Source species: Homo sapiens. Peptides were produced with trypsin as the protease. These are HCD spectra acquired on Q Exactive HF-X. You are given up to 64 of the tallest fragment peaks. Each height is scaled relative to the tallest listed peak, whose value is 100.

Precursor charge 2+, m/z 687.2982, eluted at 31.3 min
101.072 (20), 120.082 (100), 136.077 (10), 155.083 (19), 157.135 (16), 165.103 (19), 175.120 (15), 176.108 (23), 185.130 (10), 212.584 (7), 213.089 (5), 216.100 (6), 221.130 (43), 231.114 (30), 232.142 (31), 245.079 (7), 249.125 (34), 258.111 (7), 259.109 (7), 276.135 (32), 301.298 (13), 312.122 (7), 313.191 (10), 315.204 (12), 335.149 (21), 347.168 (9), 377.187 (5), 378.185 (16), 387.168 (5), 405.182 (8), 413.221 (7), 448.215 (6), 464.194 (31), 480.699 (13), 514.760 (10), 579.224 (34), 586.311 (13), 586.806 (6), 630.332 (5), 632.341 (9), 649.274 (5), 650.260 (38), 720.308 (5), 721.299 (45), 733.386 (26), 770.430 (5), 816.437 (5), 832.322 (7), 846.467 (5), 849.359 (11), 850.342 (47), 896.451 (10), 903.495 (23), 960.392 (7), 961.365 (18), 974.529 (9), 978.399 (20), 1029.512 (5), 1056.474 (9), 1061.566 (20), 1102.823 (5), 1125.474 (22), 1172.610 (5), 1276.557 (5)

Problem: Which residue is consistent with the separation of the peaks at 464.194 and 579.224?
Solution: Between the peaks lies a gap of 115.030, matching asparagine (N) with deamidation, for which the residue mass is 115.027.

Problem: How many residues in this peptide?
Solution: Its length is 11 residues.

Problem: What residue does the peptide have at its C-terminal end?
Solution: Arginine [R].

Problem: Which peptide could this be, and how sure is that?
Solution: FTFQEAAN(deam)EC(cam)R
Reliability: almost certain, 99%

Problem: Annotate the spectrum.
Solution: y1 (175.120), y2 (335.149), y3 (464.194), y4 (579.224), y5 (650.260), y6 (721.299), y7 (850.342), y8 (978.399), y9 (1125.474), b2 (249.125), y7-H2O (832.322), y8-H2O (960.392), y8-NH3 (961.365), y8-H2O^2 (480.699), b2-H2O (231.114), b3-H2O (378.185), a2 (221.130), int. N(deam)E (245.079), int. QE (258.111), int. FQ (276.135), int. TFQ (377.187), int. FQE-H2O (387.168), int. FQE (405.182), imm Q (101.072), imm F (120.082)

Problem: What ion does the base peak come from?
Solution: m/z 120.082 is identified as imm F, representing the immonium ion of phenylalanine.

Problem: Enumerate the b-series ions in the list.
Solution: b2.

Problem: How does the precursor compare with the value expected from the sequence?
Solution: The theoretical m/z is 687.2932, which gives an error of +7.3 ppm.

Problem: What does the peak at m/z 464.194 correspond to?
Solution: What appears at m/z 464.194 is y3, namely the last 3 residues (ECR), charge 1+.